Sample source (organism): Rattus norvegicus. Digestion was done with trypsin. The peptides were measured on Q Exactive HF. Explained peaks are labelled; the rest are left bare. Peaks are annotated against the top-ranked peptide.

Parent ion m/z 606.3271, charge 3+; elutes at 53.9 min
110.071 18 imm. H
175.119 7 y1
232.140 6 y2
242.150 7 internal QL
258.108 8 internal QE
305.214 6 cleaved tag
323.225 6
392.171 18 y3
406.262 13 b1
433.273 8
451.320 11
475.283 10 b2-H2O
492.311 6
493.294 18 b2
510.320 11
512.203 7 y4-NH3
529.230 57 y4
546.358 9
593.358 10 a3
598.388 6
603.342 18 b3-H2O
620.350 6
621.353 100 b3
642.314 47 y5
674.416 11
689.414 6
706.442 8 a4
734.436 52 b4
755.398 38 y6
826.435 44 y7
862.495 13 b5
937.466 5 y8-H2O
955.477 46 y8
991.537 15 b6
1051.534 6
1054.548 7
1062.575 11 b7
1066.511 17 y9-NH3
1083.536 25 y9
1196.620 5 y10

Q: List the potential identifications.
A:
1) (tmtpro)-TSQLQEALLHC(cam)GR 0.99

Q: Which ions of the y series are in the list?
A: y1, y2, y3, y4, y5, y6, y7, y8, y9 and y10.